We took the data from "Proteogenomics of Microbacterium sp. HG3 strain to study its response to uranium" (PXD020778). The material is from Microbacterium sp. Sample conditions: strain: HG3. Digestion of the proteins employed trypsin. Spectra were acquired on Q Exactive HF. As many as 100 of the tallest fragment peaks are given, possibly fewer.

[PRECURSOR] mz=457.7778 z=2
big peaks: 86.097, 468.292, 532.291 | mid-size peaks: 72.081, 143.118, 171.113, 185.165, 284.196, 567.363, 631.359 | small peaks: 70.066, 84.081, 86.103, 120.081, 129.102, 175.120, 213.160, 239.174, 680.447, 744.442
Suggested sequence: GLIVPM[+15.9949]IR 99%
PTMs: oxidation on M6
Formula: C41H75N11O10S
Calculated mass: 913.5419 Da
Mass error: -0.9 ppm
Observed mass: 913.541 Da
Residues the ladder does not order: G1-L2, P5-I7
What each peak is: [(175.120, "y1"), (532.291, "y4"), (631.359, "y5"), (744.442, "y6"), (171.113, "b2"), (284.196, "b3"), (468.292, "y4-CH4SO"), (567.363, "y5-CH4SO"), (680.447, "y6-CH4SO"), (143.118, "a2"), (185.165, "int(IV-CO)"), (213.160, "int(IV)"), (70.066, "Imm-P"), (72.081, "Imm-V"), (86.097, "Imm-L/I")]